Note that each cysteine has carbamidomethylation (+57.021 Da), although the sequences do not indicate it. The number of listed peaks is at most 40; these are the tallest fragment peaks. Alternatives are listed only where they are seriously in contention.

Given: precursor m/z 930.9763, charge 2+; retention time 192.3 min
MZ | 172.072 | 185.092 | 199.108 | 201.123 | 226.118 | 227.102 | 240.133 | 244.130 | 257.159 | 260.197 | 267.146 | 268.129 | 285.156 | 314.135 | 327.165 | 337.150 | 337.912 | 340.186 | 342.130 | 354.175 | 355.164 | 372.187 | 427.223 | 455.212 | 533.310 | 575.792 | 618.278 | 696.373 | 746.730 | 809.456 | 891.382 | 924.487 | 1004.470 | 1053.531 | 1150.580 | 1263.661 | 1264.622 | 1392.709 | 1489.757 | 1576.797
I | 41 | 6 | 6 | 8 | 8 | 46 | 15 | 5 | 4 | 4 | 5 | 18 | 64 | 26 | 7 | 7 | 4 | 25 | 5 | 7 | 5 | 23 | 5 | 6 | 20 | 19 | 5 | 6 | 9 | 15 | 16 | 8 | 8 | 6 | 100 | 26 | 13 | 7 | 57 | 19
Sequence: NGLSPELPEDLYCLIK (near certain, 99%)
Modified residues: only the fixed ones; Mass error: +2.2 ppm; Cleavages seen: 12 of 15; Residues whose order the peaks leave open: N1-G2, C13-L14, I15-K16
Marked peaks: 172.07 = b(2), 185.09 = int SP, 199.11 = int PE-CO, 201.12 = int LS, 227.10 = int PE, 257.16 = a(3), 260.20 = y(2), 267.15 = b(3)-H2O, 268.13 = b(3)-NH3, 285.16 = b(3), 314.14 = int SPE, 340.19 = int PEL, 342.13 = int PED, 354.18 = b(4)-H2O, 355.16 = b(4)-NH3, 372.19 = b(4), 455.21 = int LPED, 533.31 = y(4), 575.79 = y(9)++, 618.28 = int PEDLY, 696.37 = y(5), 809.46 = y(6), 924.49 = y(7), 1053.53 = y(8), 1150.58 = y(9), 1263.66 = y(10), 1392.71 = y(11), 1489.76 = y(12), 1576.80 = y(13)

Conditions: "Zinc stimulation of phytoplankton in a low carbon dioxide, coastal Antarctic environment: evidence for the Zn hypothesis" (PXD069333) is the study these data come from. Shipboard incubation experiments with natural coastal Antarctic phytoplankton communities tested whether zinc, iron and vitamin B12 limit growth. Seawater was amended with iron, zinc, B12, combinations, or the iron chelator desferrioxamine B, and the biomass was analysed by metaproteomics to detect zinc and iron stress proteins. Sample conditions: organism: marine phytoplankton community (marine metagenome); material: seawater particulate biomass on GFF filter; setting: coastal Antarctic surface ocean, shipboard incubation. Proteolytic enzyme: trypsin. Mass spectrometer: Orbitrap Fusion.